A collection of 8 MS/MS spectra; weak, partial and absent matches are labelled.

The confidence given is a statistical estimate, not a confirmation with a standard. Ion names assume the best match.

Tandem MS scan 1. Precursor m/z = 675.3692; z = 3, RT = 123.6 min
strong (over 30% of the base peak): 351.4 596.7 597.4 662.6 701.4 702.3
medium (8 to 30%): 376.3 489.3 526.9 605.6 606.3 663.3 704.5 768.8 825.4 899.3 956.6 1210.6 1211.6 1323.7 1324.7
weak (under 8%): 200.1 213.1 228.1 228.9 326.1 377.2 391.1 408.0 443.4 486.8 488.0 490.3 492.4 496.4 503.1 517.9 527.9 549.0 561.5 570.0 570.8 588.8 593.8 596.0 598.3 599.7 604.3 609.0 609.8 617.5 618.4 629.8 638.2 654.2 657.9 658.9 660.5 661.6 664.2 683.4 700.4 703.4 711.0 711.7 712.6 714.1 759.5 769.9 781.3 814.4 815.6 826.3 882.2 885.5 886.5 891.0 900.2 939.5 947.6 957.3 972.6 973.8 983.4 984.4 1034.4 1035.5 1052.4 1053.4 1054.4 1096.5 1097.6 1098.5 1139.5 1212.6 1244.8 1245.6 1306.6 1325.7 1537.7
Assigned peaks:
y1: 376.3
y2: 489.3
y3: 604.3
y4: 701.4
y4 2+: 351.4
y5: 814.4
y5 2+: 408.0
y6: 885.5
y7 2+: 486.8
y9 2+: 609.0
y14 2+: 899.3
b2: 228.1
b9: 1052.4
b9 2+: 526.9
b10: 1139.5
b11: 1210.6
b11 2+: 605.6
b12: 1323.7
b12 2+: 662.6
b13 2+: 711.0
b14 2+: 768.8
b15 2+: 825.4
b9-H2O: 1034.4
b11-H2O 2+: 596.7
a2: 200.1
y1 isotope: 377.2
y2 isotope: 490.3
y4 isotope: 702.3
y5 isotope: 815.6
y6 isotope: 886.5
b9-H2O isotope: 1035.5
Match: NLPPEEQMISALPDIK[+229.1629]
Assignment confidence: 99%
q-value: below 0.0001; Species: Homo sapiens

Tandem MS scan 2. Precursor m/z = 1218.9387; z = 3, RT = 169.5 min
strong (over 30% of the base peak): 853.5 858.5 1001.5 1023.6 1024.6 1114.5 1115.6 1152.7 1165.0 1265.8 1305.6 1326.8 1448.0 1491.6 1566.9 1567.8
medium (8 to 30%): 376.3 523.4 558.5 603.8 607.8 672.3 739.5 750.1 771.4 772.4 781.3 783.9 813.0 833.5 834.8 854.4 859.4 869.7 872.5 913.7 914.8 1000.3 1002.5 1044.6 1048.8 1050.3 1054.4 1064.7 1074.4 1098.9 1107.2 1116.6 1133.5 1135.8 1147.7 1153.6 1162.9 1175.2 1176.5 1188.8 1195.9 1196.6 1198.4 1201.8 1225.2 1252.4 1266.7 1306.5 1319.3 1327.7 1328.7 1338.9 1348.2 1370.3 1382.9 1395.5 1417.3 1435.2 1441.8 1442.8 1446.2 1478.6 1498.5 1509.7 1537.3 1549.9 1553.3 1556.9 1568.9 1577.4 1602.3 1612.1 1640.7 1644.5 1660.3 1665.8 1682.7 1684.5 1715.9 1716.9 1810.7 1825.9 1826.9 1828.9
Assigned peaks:
y1: 376.3
y2: 523.4
y4: 739.5
y5: 853.5
y7: 1023.6
y8: 1152.7
y9: 1265.8
y12: 1566.9
y12 2+: 783.9
y13: 1665.8
y13 2+: 833.5
y14: 1825.9
y14 2+: 913.7
y16 2+: 1050.3
y17 2+: 1107.2
y18 2+: 1165.0
y24 2+: 1491.6
b4: 672.3
b5: 771.4
b6: 872.5
b7: 1001.5
b8: 1114.5
b10: 1326.8
b11: 1441.8
b13: 1715.9
b13 2+: 858.5
b14: 1828.9
b16 2+: 1044.6
b5 isotope: 772.4
b7 isotope: 1002.5
y7 isotope: 1024.6
b8 isotope: 1115.6
y8 isotope: 1153.6
y9 isotope: 1266.7
b10 isotope: 1327.7
y14 isotope: 1826.9
Match: [+229.1629]-SPEEVTELVLDNC[+57.0215]LC[+57.0215]VN[+0.9840]GEIEGLNDTFK[+229.1629] as its M+1 isotope
Assignment confidence: 80%
Other contenders: [+229.1629]-SPEEVTELVLDNC[+57.0215]LC[+57.0215]VNGEIEGLN[+0.9840]DTFK[+229.1629] as its M+1 isotope, 10%
Species: Homo sapiens

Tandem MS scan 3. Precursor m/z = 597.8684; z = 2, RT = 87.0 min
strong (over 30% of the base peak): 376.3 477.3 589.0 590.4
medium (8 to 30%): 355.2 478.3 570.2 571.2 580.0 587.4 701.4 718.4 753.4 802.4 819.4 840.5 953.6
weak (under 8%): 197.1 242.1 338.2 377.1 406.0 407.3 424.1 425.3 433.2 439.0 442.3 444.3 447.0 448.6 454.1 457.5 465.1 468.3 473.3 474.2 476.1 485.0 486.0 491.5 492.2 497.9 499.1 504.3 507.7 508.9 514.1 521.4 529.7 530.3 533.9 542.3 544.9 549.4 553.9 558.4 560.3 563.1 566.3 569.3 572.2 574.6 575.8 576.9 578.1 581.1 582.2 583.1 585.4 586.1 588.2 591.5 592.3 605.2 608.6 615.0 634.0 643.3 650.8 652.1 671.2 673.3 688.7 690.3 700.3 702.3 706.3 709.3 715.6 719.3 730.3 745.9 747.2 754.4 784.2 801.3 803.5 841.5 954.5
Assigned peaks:
y1: 376.3
y2: 477.3
y3: 590.4
y4: 753.4
y5: 840.5
y6: 953.6
b2: 242.1
b3: 355.2
b4: 442.3
b5: 605.2
b6: 718.4
b7: 819.4
b3-NH3: 338.2
b4-H2O: 424.1
b5-H2O: 587.4
b6-H2O: 700.3
b6-NH3: 701.4
b7-H2O: 801.3
b7-NH3: 802.4
parent-H2O 2+: 589.0
y1 isotope: 377.1
y2 isotope: 478.3
y3 isotope: 591.5
b6-NH3 isotope: 702.3
b6 isotope: 719.3
y4 isotope: 754.4
b7-NH3 isotope: 803.5
y5 isotope: 841.5
y6 isotope: 954.5
Match: QLLSYITK[+229.1629]
Assignment confidence: 99%
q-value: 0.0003; Species: Homo sapiens

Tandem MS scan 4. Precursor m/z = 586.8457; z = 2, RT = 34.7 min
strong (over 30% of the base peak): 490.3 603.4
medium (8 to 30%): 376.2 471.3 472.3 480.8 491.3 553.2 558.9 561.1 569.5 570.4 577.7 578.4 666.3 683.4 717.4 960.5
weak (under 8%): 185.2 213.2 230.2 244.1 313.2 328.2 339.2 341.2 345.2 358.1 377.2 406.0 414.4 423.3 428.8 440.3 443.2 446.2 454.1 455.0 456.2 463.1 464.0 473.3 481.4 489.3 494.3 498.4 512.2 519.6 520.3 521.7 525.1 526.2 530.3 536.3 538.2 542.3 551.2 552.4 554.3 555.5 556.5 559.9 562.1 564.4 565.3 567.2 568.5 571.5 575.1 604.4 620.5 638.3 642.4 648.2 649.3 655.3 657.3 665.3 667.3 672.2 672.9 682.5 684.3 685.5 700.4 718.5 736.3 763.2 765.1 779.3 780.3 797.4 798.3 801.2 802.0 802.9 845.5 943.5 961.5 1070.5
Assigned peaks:
y1: 376.2
y2: 490.3
y3: 603.4
y4: 717.4
y5: 845.5
y6: 960.5
y6 2+: 480.8
b2: 213.2
b3: 328.2
b4: 456.2
b6: 683.4
b7: 797.4
b5-NH3: 553.2
b6-H2O: 665.3
b6-NH3: 666.3
b7-NH3: 780.3
a2: 185.2
y2-H2O or y6-H2O 2+: 472.3
parent-H2O 2+: 577.7
y1 isotope: 377.2
y2 isotope: 491.3
b5-NH3 isotope: 554.3
y3 isotope: 604.4
b6-NH3 isotope: 667.3
b6 isotope: 684.3
y4 isotope: 718.5
b7 isotope: 798.3
y6 isotope: 961.5
Match: LVDQNLNK[+229.1629]
Assignment confidence: 99%
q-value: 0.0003; Species: Homo sapiens

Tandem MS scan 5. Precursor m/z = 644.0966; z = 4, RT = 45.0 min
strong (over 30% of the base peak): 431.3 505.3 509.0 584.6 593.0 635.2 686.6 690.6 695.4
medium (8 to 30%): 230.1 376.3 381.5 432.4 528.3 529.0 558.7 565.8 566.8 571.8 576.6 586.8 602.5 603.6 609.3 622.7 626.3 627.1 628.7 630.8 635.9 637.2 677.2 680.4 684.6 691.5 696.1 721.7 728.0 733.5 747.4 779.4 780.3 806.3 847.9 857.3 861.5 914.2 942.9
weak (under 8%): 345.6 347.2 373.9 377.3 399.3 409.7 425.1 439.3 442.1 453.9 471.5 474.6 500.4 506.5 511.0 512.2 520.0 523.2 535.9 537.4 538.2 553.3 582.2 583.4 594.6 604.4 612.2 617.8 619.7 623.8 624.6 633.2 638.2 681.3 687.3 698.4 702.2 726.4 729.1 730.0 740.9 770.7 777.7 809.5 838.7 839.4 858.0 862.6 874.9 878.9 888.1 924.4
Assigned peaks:
y1: 376.3
y2: 505.3
y4: 690.6
y5: 747.4
y10 2+: 593.0
y16 2+: 857.3
b6: 861.5
b6 2+: 431.3
b10 2+: 602.5
b12 2+: 695.4
b14 2+: 779.4
b17 2+: 914.2
b18 2+: 942.9
y1 isotope: 377.3
y4 isotope: 691.5
b6 isotope: 862.6
Match: VK[+229.1629]DM[+15.9949]AAPGTSSVPAPTAGNAEK[+229.1629]
Assignment confidence: 99%
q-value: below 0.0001; Species: Homo sapiens

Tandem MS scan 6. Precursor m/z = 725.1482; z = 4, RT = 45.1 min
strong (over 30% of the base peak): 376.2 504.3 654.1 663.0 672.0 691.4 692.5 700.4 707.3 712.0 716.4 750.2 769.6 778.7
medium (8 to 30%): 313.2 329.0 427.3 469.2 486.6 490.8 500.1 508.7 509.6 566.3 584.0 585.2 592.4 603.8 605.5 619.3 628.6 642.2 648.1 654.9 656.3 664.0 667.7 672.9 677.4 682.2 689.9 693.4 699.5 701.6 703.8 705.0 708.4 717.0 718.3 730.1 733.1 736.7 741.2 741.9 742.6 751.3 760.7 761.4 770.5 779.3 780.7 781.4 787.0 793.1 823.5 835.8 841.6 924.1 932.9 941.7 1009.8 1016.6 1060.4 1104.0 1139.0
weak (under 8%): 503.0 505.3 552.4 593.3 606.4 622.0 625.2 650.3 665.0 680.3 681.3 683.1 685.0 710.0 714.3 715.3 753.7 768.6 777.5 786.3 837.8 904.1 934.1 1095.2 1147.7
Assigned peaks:
y1: 376.2
y2: 504.3
y3: 605.5
y5: 779.3
y11 2+: 672.0
y12 2+: 700.4
y14 2+: 786.3
y18 2+: 941.7
b8: 1016.6
b13 2+: 699.5
b14 2+: 750.2
b15 2+: 778.7
b18 2+: 924.1
b20 2+: 1009.8
y5-H2O: 761.4
y14-H2O 2+: 777.5
b15-H2O 2+: 769.6
y2 isotope: 505.3
y3 isotope: 606.4
Match: VLGQSSSK[+229.1629]PAAAATGPPPGNTSSTQK[+229.1629]
Assignment confidence: 99%
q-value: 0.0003; Species: Homo sapiens

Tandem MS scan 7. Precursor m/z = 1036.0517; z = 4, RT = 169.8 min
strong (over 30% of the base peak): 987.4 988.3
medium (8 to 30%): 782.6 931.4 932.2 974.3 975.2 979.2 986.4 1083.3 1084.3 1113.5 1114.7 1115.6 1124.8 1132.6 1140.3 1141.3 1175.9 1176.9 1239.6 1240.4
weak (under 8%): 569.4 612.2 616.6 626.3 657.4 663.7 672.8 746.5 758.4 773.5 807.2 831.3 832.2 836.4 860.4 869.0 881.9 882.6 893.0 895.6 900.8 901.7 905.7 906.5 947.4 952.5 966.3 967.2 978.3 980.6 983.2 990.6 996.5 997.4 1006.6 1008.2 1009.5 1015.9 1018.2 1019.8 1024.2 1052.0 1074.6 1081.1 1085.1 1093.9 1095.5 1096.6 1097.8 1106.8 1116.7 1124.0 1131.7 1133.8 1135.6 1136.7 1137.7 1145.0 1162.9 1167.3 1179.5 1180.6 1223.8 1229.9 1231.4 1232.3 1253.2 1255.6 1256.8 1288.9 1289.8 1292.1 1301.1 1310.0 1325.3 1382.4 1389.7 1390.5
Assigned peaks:
y17 2+: 1140.3
y18 2+: 1175.9
y19 2+: 1239.6
b5: 657.4
b6: 758.4
b7: 905.7
b16 2+: 931.4
b17 2+: 987.4
Match: [+229.1629]-GIGTVTFEQSIEAVQAISMFN[+0.9840]GQLLFDRPM[+15.9949]HVK[+229.1629] as its M+2 isotope
Assignment confidence: 45%
Other contenders: [+229.1629]-GIGTVTFEQSIEAVQAISMFNGQ[+0.9840]LLFDRPM[+15.9949]HVK[+229.1629] as its M+2 isotope, 5%; something else, 50%

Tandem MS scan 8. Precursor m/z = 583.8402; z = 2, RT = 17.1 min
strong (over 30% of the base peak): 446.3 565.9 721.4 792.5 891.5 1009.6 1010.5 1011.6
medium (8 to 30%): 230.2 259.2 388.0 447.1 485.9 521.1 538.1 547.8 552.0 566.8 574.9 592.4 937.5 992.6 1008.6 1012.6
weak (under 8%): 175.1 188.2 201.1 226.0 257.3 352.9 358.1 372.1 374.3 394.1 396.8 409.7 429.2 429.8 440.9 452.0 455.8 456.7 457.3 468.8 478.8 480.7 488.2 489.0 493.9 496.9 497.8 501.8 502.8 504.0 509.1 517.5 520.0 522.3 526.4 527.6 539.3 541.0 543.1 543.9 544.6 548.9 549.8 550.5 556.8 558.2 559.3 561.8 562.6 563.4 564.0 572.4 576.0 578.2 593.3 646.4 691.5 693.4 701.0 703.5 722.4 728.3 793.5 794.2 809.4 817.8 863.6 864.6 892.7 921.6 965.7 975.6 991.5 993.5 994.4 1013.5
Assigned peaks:
y1: 175.1
y4: 446.3
y6: 646.4
y7: 809.4
b3: 592.4
b4: 721.4
b5: 792.5
b6: 891.5
b7: 992.6
y2-NH3: 259.2
y4-NH3: 429.2
b7-NH3: 975.6
parent-H2O 2+: 574.9
y4 isotope: 447.1
b3 isotope: 593.3
b4 isotope: 722.4
b5 isotope: 793.5
b6 isotope: 892.7
b7 isotope: 993.5
Match: K[+229.1629]YAEAVTR
Assignment confidence: 90%
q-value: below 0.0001; Species: Homo sapiens

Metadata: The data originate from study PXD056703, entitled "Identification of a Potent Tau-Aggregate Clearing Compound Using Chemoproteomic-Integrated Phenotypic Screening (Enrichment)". organism=Homo sapiens. The sample: strain: SH-SY5Y; material: cell lysate; extract: streptavidin enrichment of probe-labelled proteins. Peptides were generated by digestion with trypsin. MS/MS on Orbitrap Fusion Lumos, fragmentation by CID. Fragment m/z values are accurate only to about 0.5.